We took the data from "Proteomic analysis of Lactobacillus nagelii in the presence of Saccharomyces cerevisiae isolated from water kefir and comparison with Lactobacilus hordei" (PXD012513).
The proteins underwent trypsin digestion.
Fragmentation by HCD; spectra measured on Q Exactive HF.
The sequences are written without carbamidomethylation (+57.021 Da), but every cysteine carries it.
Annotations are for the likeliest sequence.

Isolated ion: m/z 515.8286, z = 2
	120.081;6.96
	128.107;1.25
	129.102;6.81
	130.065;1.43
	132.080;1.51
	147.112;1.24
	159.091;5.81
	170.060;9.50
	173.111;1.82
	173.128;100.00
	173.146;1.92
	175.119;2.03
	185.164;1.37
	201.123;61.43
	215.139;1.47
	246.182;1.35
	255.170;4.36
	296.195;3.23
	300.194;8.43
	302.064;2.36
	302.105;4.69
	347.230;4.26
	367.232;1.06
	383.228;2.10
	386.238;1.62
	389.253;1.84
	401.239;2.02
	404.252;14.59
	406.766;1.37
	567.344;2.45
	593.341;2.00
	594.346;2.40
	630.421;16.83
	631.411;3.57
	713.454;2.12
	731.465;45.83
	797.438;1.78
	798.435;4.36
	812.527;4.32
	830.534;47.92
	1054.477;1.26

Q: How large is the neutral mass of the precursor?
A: The neutral mass is 1029.643 Da, from (m/z − 1.00728) × 2.

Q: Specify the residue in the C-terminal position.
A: Lysine, i.e. K.

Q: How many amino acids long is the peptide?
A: 10 residues long.

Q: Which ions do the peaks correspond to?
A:
  147.112 y1 +K
  246.182 y2 +V
  347.230 y3 +T
  404.252 y4 +G
  630.421 y6 +IL
  731.465 y7 +T
  830.534 y8 +V
  201.123 b2 +SL
  300.194 b3 +V
  401.239 b4 +T
  129.102 y1-H2O
  386.238 y4-H2O
  713.454 y7-H2O
  812.527 y8-H2O
  406.766 y8-H2O(2+)
  383.228 b4-H2O
  173.128 a2
  215.139 internal TI

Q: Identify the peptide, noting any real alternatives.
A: SLVTILGTVK, high

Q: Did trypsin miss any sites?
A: No site was missed.

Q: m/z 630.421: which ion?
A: The peak at m/z 630.421 belongs to y6, i.e. the last 6 residues (ILGTVK), charge 1+.

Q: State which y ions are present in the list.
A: y1, y2, y3, y4, y6, y7 and y8.

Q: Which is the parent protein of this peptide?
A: Large ribosomal subunit protein uL3 (rplC, A0A3Q8CWZ4, Liquorilactobacillus hordei), residues 198 to 207.